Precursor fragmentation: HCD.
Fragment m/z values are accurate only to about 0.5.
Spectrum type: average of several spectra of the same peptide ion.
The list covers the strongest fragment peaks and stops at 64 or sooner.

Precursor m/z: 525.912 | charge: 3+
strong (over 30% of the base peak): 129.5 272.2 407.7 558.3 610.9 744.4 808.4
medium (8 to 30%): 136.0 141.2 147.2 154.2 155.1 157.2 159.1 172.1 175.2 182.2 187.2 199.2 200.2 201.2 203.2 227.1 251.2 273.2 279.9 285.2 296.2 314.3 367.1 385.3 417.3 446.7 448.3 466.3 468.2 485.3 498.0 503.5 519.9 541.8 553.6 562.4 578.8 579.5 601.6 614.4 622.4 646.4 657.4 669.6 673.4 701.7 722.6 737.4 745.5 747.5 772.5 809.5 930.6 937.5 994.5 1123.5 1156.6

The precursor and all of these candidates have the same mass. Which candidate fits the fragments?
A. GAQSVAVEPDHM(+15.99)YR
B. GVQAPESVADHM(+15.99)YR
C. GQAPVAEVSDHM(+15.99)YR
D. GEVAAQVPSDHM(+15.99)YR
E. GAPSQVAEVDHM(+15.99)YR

B, that is, GVQAPESVADHM(+15.99)YR. Matched ions (b and y): 7 for A, 15 for B, 7 for C, 6 for D and 7 for E.

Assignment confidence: confident, 99%
Peaks accounted for: 175.2 [y1]; 485.3 [y3]; 622.4 [y4]; 737.4 [y5]; 808.4 [y6]; 994.5 [y8]; 498.0 [y8^2]; 1123.5 [y9]; 562.4 [y9^2]; 610.9 [y10^2]; 407.7 [y10^3]; 646.4 [y11^2]; 157.2 [b2]; 285.2 [b3]; 809.5 [y6+i]